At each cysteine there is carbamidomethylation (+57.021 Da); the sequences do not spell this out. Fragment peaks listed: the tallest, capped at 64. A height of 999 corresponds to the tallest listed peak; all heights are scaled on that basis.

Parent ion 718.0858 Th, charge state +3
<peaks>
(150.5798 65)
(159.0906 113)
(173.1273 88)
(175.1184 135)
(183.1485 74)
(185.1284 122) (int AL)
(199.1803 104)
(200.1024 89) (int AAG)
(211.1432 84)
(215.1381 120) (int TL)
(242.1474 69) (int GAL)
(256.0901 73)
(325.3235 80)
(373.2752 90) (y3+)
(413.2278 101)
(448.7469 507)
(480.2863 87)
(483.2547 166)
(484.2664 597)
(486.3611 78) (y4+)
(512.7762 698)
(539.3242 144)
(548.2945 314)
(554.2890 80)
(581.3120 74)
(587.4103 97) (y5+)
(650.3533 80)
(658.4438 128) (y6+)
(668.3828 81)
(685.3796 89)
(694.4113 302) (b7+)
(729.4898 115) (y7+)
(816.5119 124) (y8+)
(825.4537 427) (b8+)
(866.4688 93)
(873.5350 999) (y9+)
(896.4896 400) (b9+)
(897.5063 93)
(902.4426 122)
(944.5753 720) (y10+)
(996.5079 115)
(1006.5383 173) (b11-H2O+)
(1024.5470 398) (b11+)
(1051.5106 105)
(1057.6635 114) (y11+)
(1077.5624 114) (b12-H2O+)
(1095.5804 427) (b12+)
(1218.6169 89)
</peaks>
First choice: TPSPVVLMAAGALAGSAATLLLK, probability 0.60 / PTSPVVLMAAGALAGSAATLLLK, probability 0.40
These differ by one swap of neighbours.

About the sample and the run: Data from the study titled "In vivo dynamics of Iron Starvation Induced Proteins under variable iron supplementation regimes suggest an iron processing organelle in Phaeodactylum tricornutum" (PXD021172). The sample was obtained from Phaeodactylum tricornutum. Conditions of this sample: material: cells. Protease used: trypsin. Source instrument: Q Exactive Plus.